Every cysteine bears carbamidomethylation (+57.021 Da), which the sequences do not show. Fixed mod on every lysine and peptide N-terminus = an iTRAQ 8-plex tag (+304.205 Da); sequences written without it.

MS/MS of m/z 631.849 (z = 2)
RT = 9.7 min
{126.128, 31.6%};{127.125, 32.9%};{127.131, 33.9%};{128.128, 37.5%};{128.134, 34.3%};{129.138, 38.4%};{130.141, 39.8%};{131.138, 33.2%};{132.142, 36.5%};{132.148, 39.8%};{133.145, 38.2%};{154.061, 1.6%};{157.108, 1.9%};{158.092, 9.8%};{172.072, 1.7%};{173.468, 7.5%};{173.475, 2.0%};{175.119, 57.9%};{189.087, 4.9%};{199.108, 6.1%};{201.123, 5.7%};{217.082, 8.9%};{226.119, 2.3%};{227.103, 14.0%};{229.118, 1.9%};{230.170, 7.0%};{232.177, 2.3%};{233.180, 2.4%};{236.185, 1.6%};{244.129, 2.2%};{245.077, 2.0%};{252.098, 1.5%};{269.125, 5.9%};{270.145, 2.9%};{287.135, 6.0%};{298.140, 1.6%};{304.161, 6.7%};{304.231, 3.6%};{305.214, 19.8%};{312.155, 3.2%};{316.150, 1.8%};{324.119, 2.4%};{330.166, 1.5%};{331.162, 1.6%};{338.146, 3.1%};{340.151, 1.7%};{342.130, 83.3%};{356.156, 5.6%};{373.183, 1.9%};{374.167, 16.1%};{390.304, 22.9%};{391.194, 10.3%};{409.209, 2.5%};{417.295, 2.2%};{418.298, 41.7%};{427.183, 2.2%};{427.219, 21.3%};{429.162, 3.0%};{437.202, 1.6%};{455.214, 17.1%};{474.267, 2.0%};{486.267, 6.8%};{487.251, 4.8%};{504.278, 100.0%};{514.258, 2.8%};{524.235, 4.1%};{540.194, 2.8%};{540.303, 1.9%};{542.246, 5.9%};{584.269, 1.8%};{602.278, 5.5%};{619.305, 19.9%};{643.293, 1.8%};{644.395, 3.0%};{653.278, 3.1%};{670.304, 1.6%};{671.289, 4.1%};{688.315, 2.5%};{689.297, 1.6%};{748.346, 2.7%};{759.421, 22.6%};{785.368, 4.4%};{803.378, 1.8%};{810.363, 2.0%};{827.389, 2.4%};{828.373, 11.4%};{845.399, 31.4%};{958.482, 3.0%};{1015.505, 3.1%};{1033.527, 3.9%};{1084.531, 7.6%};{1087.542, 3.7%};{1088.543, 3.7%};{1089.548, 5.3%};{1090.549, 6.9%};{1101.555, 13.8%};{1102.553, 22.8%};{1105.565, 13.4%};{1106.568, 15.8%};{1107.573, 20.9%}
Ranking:
#1 LPEDISER [99%]
Modifications: only the fixed ones
Molecular formula: C47[13C]7H91N14[15N]O19
Explained intensity: 44%
Neutral mass: 1261.683 Da
Fragment annotation:
157.11	y1-H2O
158.09	y1-NH3
175.12	y1
244.13	y4-NH3(2+)
287.14	y2-NH3
298.14	internal DIS-H2O
304.16	y2
305.21	intact tag
312.16	internal ISE-H2O
316.15	internal DIS
324.12	internal PED-H2O
330.17	internal ISE
342.13	internal PED
373.18	y3-H2O
374.17	y3-NH3
390.30	a1
391.19	y3
418.30	b1
455.21	internal PEDI
486.27	y4-H2O
487.25	y4-NH3
504.28	y4
542.25	internal PEDIS
602.28	y5-NH3
619.31	y5
644.40	b3
671.29	internal PEDISE
748.35	y6
759.42	b4
827.39	y7-H2O
828.37	y7-NH3
845.40	y7

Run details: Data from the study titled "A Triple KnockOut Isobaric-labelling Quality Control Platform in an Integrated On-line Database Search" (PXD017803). Species: Saccharomyces cerevisiae. The proteins underwent trypsin digestion. Which fragmentation method? HCD.